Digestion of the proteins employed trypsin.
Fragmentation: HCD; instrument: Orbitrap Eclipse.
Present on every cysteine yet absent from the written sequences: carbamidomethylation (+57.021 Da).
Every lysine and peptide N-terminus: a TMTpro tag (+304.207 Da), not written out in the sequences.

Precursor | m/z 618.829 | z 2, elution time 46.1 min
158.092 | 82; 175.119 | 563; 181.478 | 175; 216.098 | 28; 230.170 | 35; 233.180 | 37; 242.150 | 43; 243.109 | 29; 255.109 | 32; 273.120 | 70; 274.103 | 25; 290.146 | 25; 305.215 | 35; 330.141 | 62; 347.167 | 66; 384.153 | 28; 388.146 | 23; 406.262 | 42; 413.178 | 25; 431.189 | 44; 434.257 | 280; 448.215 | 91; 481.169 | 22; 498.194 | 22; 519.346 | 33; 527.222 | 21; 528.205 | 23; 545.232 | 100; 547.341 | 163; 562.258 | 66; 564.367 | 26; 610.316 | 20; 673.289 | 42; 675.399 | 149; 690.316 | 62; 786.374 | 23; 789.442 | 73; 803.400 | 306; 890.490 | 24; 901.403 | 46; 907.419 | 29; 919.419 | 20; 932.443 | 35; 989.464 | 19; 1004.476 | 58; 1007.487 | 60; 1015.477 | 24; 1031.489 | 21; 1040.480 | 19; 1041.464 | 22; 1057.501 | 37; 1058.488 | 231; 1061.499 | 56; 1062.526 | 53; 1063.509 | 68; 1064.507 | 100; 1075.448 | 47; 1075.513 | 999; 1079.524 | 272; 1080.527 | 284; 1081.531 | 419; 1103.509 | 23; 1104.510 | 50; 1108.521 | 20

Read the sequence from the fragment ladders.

The precursor appears at m/z 618.829 with charge 2+; its neutral mass is 1235.643 Da.

y series, read from the C-terminus, beginning at water plus a proton (19.018):
y1 175.119: +156.101 = R
y2 290.146: +115.027 = D
y3 347.167: +57.021 = G
y4 448.215: +101.048 = T
y5 562.258: +114.043 = N
y6 690.316: +128.058 = Q
y7 803.400: +113.084 = L/I
Whole peptide (MH+) minus the last y ion: 433.25 = E with the terminal +304.21

The b ladder begins at 1.007 (a proton) and is read from the N-terminus:
b1 434.257: +433.250 = E with the terminal +304.21
b2 547.341: +113.084 = L/I
b3 675.399: +128.058 = Q
b4 789.442: +114.043 = N
b5 890.490: +101.048 = T
Subtracting water and the last b ion from MH+: 328.15 = a stretch of undetermined residues

So the match is EIQNTGDR, and its mass works out to 1235.643 Da. The mass differences alone cannot distinguish L from I.

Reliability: 99%
Fragment matches:
m/z 175.119: y1 +R
m/z 290.146: y2 +D
m/z 347.167: y3 +G
m/z 448.215: y4 +T
m/z 562.258: y5 +N
m/z 690.316: y6 +Q
m/z 803.400: y7 +I
m/z 434.257: b1 +E
m/z 547.341: b2 +I
m/z 675.399: b3 +Q
m/z 789.442: b4 +N
m/z 890.490: b5 +T
m/z 158.092: y1-17
m/z 273.120: y2-17
m/z 330.141: y3-17
m/z 431.189: y4-17
m/z 216.098: y4-17^2+
m/z 545.232: y5-17
m/z 673.289: y6-17
m/z 786.374: y7-17
m/z 406.262: a1
m/z 519.346: a2
m/z 610.316: parent-17^2+
m/z 242.150: int IQ
m/z 243.109: int QN
m/z 274.103: int TGD
m/z 388.146: int NTGD
m/z 305.215: intact tag